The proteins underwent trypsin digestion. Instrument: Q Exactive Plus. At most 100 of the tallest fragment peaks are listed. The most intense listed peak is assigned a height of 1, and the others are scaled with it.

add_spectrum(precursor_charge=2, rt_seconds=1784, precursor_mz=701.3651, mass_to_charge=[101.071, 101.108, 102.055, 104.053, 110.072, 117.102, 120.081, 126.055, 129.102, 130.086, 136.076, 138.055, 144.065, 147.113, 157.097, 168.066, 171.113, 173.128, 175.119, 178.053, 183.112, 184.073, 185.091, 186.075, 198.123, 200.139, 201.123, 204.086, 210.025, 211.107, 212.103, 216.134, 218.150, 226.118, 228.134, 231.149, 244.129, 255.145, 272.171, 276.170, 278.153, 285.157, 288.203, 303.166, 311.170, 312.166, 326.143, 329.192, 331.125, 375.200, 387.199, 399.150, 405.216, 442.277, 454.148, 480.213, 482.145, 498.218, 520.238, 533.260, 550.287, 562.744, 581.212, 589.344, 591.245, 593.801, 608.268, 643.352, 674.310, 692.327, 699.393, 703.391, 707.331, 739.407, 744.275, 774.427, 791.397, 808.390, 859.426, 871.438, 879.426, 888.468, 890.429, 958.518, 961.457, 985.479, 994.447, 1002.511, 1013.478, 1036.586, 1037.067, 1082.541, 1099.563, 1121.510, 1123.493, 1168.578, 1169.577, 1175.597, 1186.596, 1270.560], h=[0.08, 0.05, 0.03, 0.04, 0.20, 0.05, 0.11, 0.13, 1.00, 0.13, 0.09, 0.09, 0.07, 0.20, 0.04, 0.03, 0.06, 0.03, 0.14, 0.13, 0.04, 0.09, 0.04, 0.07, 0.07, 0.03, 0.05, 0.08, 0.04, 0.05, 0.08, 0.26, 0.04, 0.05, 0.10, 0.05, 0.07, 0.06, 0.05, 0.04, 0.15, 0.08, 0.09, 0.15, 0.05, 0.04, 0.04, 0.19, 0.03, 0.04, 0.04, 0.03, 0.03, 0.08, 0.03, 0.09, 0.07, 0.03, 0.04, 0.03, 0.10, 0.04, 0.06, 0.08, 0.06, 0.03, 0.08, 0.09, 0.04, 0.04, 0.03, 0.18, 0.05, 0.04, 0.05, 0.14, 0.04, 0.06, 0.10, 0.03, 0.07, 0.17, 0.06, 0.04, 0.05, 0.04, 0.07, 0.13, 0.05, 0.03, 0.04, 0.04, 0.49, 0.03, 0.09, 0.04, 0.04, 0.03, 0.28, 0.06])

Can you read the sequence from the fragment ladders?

The precursor sits at m/z 701.3651 with charge 2+, so the neutral mass is 1400.716 Da.

From the C-terminus, the y series, with water plus one proton (19.018) as its origin:
y1 175.119: +156.101 = R
y2 272.171: +97.052 = P
y3 329.192: +57.021 = G
y4 442.277: +113.085 = L/I
y5 589.344: +147.067 = F
y6 703.391: +114.047 = N
y7 774.427: +71.036 = A
y8 888.468: +114.041 = N
y9 1002.511: +114.043 = N
y10 1099.563: +97.052 = P
y11 1186.596: +87.033 = S
From the last y ion to the whole peptide (MH+): 215.13 = a gap that could be K + S

b fragments, read from the N-terminus, starting with one proton (1.007):
b2 216.134: +215.127 = a gap that could be K + S
b3 303.166: +87.032 = S

Putting the steps together: <gap 215.127>SPNNANFLGPR. This is not a full sequence. L = Leu or Ile.

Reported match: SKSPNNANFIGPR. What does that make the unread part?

SK weighs 215.127, for the gap of 215.127.
Calculated mass 1400.716 Da; observed 1400.716 Da.

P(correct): 99%
Assignments: y10 1099.56; y11 1186.60; b2 216.13; y3 329.19; y6 703.39; y8 888.47; b3 303.17; y7 774.43; y1 175.12; y9 1002.51; imm F 120.08; y10++ 550.29; b3-H2O 285.16; y4 442.28; y5 589.34; b2-H2O 198.12; y2-NH3 255.15; y2 272.17; imm K 101.11; NFI internal 375.20; y11-NH3 1169.58; PNN internal 326.14; y3-NH3 312.17; y10-NH3 1082.54; y11-H2O 1168.58; y9-NH3 985.48; y8-NH3 871.44; y11++ 593.80